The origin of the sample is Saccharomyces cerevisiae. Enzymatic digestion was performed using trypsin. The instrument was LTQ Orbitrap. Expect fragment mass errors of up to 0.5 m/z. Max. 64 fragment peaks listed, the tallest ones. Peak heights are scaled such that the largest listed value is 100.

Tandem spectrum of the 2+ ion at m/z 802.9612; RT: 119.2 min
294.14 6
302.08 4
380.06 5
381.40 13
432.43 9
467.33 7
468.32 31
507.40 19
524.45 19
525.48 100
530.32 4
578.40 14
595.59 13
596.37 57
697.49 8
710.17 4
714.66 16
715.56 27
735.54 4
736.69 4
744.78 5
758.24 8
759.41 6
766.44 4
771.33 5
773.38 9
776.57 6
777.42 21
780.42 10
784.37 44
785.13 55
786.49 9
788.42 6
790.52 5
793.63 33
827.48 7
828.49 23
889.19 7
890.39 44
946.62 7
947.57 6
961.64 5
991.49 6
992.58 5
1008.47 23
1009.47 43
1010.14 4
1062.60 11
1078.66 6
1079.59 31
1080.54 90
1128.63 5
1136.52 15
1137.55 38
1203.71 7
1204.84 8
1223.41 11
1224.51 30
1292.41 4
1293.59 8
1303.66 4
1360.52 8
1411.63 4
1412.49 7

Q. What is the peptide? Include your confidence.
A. SYIVDLQVR[Label:13C(6)]GSSLR[Label:13C(6)] (confidence 0.98)

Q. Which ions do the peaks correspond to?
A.
m/z 294.14: y(2)+
m/z 381.40: y(3)+
m/z 468.32: y(4)+
m/z 507.40: y(5)-H2O+
m/z 525.48: y(5)+
m/z 578.40: b(5)+
m/z 786.49: y(7)+
m/z 793.63: p-H2O++
m/z 1062.60: b(9)-H2O+
m/z 1080.54: b(9)+
m/z 1137.55: b(10)+
m/z 1224.51: b(11)+
m/z 1293.59: b(12)-H2O+

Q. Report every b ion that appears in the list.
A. b5, b9, b10 and b11.

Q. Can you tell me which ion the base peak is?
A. The ion at m/z 525.48 is y(5)+, corresponding to the last 5 residues (GSSLR), charge 1+.

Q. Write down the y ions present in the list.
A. y2, y3, y4, y5 and y7.